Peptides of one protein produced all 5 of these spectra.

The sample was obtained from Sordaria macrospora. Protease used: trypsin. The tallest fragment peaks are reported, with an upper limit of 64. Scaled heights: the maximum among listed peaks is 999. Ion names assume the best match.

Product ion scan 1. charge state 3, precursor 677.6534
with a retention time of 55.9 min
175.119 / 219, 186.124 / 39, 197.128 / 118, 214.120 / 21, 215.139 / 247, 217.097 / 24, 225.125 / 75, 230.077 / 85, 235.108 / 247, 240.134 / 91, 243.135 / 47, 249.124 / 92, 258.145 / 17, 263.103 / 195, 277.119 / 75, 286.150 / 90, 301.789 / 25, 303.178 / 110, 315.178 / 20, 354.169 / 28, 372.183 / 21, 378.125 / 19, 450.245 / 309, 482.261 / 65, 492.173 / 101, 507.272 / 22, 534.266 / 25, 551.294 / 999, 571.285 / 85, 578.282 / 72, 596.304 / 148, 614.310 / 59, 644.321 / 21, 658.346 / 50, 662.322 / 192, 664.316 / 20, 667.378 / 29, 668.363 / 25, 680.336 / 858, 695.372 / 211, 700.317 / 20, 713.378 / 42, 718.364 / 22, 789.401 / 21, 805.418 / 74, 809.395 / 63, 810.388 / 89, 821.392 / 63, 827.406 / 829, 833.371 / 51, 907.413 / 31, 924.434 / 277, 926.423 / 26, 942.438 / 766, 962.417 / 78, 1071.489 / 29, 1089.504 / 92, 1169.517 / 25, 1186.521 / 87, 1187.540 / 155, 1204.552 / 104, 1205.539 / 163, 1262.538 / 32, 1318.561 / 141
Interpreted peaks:
mz,ion
175.119,y1
186.124,internal NV-CO
214.120,internal NV
215.139,a2
225.125,b2-H2O
230.077,internal GGD
235.108,internal DF-CO
240.134,internal EK-H2O
243.135,b2
249.124,internal TF
258.145,internal EK
263.103,internal DF
277.119,internal FE
286.150,y2-NH3
303.178,y2
354.169,b3-H2O
372.183,b3
450.245,y3
482.261,b4-H2O
534.266,y4-NH3
551.294,y4
596.304,b5-H2O
614.310,b5
662.322,y5-H2O
680.336,y5
695.372,b6-H2O
700.317,y12-H2O²⁺
713.378,b6
809.395,y6-H2O
810.388,b8-NH3
821.392,y14-H2O²⁺
827.406,y6
924.434,b9-H2O
942.438,b9
1089.504,b10
1186.521,b11-H2O
1187.540,b11-NH3
1204.552,b11
1318.561,y11
Best match: ELEKNVGGDFDFETFQR (very strong)

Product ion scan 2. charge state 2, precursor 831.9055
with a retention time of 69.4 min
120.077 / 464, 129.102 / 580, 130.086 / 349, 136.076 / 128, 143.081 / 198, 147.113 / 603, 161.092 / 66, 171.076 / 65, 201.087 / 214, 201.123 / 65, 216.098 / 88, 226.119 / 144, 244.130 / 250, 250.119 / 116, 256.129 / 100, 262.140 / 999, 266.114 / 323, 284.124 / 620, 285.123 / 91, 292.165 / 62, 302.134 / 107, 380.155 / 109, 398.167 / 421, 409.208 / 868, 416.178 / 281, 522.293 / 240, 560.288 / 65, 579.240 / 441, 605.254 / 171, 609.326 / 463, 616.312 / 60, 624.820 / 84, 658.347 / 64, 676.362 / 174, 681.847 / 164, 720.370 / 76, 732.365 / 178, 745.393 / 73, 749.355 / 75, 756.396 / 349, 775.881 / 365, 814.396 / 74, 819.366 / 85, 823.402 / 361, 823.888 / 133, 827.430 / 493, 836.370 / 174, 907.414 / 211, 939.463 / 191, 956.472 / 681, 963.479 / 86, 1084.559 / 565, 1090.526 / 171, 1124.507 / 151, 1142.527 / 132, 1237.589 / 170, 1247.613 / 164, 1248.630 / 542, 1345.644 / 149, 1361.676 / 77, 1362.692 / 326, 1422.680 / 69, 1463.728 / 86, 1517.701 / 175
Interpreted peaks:
mz,ion
129.102,y1-H2O
130.086,y1-NH3
136.076,Imm-Y
147.113,y1
201.087,b2
201.123,internal SL
216.098,internal TN
244.130,y2-H2O
262.140,y2
284.124,b3-H2O
292.165,internal YK
302.134,b3
398.167,b4-H2O
409.208,y3
416.178,b4
522.293,y4
579.240,b5
609.326,y5
756.396,y6
827.430,y7
836.370,b7
907.414,b8
956.472,y8
1084.559,y9
1361.676,y11
Best match: [+42.0106]-ASTNYKEAFSLFDK (very strong)

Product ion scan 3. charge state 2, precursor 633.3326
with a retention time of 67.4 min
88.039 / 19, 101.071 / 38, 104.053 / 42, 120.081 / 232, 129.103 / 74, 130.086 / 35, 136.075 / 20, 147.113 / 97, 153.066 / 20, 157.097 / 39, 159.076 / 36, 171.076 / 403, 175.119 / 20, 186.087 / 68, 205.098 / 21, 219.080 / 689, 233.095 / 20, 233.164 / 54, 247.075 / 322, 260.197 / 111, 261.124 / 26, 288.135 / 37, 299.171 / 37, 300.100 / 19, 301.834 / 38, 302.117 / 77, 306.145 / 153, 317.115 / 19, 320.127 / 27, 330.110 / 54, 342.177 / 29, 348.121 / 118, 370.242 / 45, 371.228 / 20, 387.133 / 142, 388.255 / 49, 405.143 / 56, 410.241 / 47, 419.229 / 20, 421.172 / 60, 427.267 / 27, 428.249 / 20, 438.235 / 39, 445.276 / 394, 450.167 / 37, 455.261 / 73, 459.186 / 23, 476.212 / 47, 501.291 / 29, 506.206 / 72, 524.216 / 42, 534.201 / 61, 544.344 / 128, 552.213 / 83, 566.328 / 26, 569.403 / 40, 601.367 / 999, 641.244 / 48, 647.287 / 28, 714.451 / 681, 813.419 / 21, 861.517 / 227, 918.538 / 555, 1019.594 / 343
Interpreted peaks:
mz,ion
88.039,a1
101.071,Imm-Q
104.053,Imm-M
120.081,Imm-F
129.103,y1-H2O
130.086,y1-NH3
147.113,y1
157.097,internal GV
159.076,internal TG
186.087,internal GQ
205.098,internal GF
219.080,a2
233.095,internal MT
247.075,b2
260.197,y2
288.135,internal TGF-H2O
299.171,internal GQL
306.145,internal TGF
320.127,a3
330.110,b3-H2O
342.177,internal GVGQ
348.121,b3
370.242,y3-H2O
371.228,y3-NH3
387.133,b4-H2O
388.255,y3
405.143,b4
419.229,internal TGFI
427.267,y4-H2O
428.249,y4-NH3
445.276,y4
501.291,y10-H2O²⁺
524.216,a5
534.201,b5-H2O
544.344,y5
552.213,b5
601.367,y6
647.287,b6-H2O
714.451,y7
861.517,y8
918.538,y9
1019.594,y10
Best match: DMTGFIGVGQLK (very strong)

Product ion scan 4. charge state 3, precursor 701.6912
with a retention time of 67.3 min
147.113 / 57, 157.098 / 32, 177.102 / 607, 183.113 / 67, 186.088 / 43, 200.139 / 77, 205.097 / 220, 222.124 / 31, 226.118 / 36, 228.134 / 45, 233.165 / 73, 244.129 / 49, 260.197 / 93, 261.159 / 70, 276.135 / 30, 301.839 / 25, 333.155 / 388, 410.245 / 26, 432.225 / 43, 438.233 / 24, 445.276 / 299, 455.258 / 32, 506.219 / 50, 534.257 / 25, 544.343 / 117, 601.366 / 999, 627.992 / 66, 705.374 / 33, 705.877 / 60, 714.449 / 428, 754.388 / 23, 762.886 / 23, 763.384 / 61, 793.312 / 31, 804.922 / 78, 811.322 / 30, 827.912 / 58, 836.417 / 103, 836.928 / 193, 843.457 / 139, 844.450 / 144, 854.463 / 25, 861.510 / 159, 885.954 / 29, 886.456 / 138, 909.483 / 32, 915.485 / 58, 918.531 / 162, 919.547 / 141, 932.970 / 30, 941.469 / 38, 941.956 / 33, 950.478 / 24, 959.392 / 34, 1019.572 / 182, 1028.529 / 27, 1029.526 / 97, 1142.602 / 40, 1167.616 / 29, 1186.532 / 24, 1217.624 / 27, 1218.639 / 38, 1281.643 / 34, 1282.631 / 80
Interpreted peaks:
mz,ion
147.113,y1
157.098,internal GV
177.102,a2
186.088,internal GQ
200.139,internal QV-CO
205.097,b2
228.134,internal QV
233.165,internal FI-CO
244.129,internal DK
260.197,y2
261.159,internal FI
276.135,internal FQ
333.155,b3
432.225,b4
445.276,y4
506.219,internal FDKD
544.343,y5
601.366,y6
705.374,y13²⁺
714.449,y7
762.886,y14²⁺
827.912,y15-NH3²⁺
836.417,y15²⁺
861.510,y8
885.954,y16²⁺
918.531,y9
941.469,y17-NH3²⁺
1019.572,y10
1281.643,y12
Best match: GFQVFDKDM[+15.9949]TGFIGVGQLK (very strong)

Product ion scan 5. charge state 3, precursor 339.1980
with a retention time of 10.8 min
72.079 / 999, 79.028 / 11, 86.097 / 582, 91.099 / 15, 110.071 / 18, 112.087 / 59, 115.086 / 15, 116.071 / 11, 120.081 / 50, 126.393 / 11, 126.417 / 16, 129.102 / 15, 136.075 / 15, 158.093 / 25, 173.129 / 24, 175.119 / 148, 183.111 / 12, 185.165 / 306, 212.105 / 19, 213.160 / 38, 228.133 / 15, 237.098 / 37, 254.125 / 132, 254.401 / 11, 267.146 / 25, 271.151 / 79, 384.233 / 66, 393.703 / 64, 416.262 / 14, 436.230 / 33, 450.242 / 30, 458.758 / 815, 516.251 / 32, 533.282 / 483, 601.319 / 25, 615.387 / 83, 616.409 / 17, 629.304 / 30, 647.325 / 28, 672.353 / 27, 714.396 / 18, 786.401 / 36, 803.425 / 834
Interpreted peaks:
mz,ion
72.079,Imm-V
86.097,Imm-L/I
112.087,Imm-R-NH3
120.081,Imm-F
158.093,y1-NH3
175.119,y1
185.165,a2
213.160,b2
228.133,internal LN
267.146,y5²⁺
271.151,internal NR
384.233,internal LNR
393.703,y7-NH3²⁺
436.230,y4
450.242,y8-NH3²⁺
458.758,y8²⁺
516.251,y5-NH3
533.282,y5
672.353,y6-NH3
786.401,y7-NH3
803.425,y7
Best match: VLNRPGGFR (very strong)

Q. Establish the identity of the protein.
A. Calmodulin (SMACR_04743, A0A8S9A6H6).

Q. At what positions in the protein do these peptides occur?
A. ASTNYKEAFSLFDK (2-15), ELEKNVGGDFDFETFQR (44-60), VLNRPGGFR (61-69), GFQVFDKDMTGFIGVGQLK (80-98), DMTGFIGVGQLK (87-98).

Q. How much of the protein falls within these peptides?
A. 59/139 residues (42%).